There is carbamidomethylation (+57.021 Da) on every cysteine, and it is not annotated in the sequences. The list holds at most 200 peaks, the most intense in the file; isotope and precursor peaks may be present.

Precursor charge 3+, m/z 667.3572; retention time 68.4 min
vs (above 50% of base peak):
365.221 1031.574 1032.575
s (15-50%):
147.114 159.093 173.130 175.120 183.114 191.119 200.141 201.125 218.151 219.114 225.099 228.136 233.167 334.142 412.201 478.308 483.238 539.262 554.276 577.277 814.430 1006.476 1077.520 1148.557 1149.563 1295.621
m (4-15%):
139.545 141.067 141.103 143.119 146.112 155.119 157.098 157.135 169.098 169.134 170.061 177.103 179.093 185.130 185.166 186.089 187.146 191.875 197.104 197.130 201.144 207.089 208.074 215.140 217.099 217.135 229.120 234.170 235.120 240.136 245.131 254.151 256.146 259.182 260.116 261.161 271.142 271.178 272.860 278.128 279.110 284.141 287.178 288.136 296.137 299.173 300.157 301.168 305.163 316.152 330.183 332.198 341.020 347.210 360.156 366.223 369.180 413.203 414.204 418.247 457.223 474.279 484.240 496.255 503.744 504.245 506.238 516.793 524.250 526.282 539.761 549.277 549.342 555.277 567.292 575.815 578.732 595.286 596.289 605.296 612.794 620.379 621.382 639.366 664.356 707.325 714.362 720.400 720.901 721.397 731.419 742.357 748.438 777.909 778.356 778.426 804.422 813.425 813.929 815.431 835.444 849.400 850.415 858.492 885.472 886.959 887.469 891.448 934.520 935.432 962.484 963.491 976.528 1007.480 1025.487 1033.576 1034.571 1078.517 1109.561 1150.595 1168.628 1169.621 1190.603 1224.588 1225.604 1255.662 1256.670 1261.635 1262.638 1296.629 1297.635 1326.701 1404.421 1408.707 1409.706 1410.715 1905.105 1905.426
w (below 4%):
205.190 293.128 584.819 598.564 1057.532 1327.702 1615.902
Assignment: GGLFADIASHPWQAAIFAK
Confidence: 0.99
Mods: none; Formula: C95H138N24O24; Calculated monoisotopic mass: 1999.0316 Da; Error: +9.1 ppm; Explained intensity: 45%; Cleavages seen: 16 of 18; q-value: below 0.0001; Taxon: Homo sapiens; Measured neutral mass: 1999.050 Da; Order not shown by the fragments: G1-L3
Identified fragments: 1031.574 y(9); 1032.575 y(9) M+1; 365.221 y(3); 218.151 y(2); 201.125 y(2)-NH3; 554.276 int(PWQAA); 412.201 int(PWQ); 334.142 int(FAD); 200.141 a(3); 147.114 y(1); 814.430 y(15) 2+ M+2; 478.308 y(4); 183.114 y(3) 2+; 483.238 int(PWQA); 159.093 immonium W; 228.136 b(3); 620.379 y(6); 813.929 y(15) 2+ M+1; 813.425 y(15) 2+; 549.342 y(5); 1033.576 y(9) M+2; 300.157 int(ADI); 555.277 int(PWQAA) M+1; 366.223 y(3) M+1; 347.210 y(3)-H2O; 748.438 y(7); 777.909 y(14) 2+; 934.520 y(8); 720.901 y(13) 2+ M+1; 1255.662 y(11); 1168.628 y(10); 1256.670 y(11) M+1; 296.137 int(ASH); 1326.701 y(12); 886.959 y(16) 2+; 278.128 int(ASH-H2O); 413.203 int(PWQ) M+1; 201.144 a(3) M+1; 484.240 int(PWQA) M+1; 720.400 y(13) 2+; 804.422 y(15)-H2O 2+; 332.198 int(LFA); 621.382 y(6) M+1; 1034.571 y(9) M+3; 721.397 y(13) 2+ M+2; 731.419 y(7)-NH3; 271.142 int(QAA); 457.223 int(WQAA); 887.469 y(16) 2+ M+1; 584.819 y(10) 2+; 1327.702 y(12) M+1

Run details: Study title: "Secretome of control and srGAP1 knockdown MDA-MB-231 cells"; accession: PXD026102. The sample is from Homo sapiens. Experimental condition: strain: MDA-MB-231; material: conditioned medium (secretome); health: breast cancer; time: 48 h conditioning. Peptides were produced with trypsin as the protease. The instrument was Q Exactive HF.